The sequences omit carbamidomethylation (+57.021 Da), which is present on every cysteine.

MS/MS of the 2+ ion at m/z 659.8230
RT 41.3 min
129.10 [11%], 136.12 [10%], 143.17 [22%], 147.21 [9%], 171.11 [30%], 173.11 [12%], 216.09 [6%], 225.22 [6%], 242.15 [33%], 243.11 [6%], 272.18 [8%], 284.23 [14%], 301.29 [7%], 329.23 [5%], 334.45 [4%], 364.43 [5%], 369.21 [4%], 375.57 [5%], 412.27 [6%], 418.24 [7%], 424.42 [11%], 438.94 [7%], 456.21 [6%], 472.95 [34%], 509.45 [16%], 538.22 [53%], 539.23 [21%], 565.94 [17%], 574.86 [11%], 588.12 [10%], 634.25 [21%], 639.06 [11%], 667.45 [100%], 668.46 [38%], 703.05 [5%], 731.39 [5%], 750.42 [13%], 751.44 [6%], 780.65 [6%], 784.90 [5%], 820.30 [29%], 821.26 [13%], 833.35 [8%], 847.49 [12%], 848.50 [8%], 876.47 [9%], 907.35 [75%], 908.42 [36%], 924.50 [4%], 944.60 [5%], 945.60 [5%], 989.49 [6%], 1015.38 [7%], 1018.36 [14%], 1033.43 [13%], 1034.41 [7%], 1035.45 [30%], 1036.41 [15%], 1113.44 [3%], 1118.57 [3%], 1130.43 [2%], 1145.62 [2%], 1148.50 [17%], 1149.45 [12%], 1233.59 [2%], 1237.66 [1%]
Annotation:
418.24 → y3 +NER
634.25 → y5 +TD
820.30 → y6 +W
907.35 → y7 +S
1035.45 → y8 +Q
1148.50 → y9 +L
574.86 → y9²⁺
171.11 → b2 +AV
284.23 → b3 +L
412.27 → b4 +Q
1015.38 → b9
1018.36 → y8-NH3
509.45 → y8-H2O²⁺
1130.43 → y9-H2O
565.94 → y9-H2O²⁺
143.17 → a2
821.26 → y6 iso1
908.42 → y7 iso1
1036.41 → y8 iso1
1149.45 → y9 iso1
Best candidate: AVLQSWTDNER
Posterior probability: 99%
Elemental formula: C56H87N17O20
Monoisotopic mass: 1317.6313 Da
Intensity explained: 42%
Bond coverage: 7 of 10
Protein: 5-azacytidine-induced protein 2 (Azi2, Q9QYP6)
Location: 327-337
Neutral mass: 1317.631 Da

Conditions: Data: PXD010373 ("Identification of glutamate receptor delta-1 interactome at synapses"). The specimen is from Mus musculus. The study maps proteins that bind the glutamate receptor delta-1 (GluD1) at developing synapses, to explain how it organises inhibitory synapses. GluD1 was immunoprecipitated from synaptic membrane fractions of postnatal day 15 mouse brains in three independent replicates, each compared with a control pull-down using total rabbit IgG. Conditions of this sample: strain: Swiss; material: brain synaptic membrane fraction; time: postnatal day 15; extract: immunoprecipitation, on-bead tryptic digest. For digestion, trypsin was used. How were the spectra acquired? On Orbitrap Fusion Lumos, using HCD. Low-resolution MS/MS; allow 0.5 m/z on fragment masses.